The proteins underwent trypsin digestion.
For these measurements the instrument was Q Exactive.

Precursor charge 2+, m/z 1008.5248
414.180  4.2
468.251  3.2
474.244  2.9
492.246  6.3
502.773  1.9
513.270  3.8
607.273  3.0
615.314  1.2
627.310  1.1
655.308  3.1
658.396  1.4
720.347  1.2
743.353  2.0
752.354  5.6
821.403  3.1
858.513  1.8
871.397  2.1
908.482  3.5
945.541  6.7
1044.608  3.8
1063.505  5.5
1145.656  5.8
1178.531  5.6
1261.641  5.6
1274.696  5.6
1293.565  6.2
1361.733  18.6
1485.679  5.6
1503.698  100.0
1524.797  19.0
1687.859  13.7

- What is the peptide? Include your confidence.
  1. AEKYYSETVSSLNNVLAK (prob. 0.99)

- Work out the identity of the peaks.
  492.25 b4, 655.31 b5, 658.40 y6, 858.51 y8, 908.48 y16++, 945.54 y9, 1044.61 y10, 1145.66 y11, 1274.70 y12, 1361.73 y13, 1524.80 y14, 1687.86 y15

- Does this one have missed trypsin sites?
  1; cleavage was missed after K3.

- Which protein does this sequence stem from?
  Oxygen-evolving enhancer protein 3-2, chloroplastic (PSBQ2, Q41932), residues 211 to 228; it is shared, with other genes numbering 1.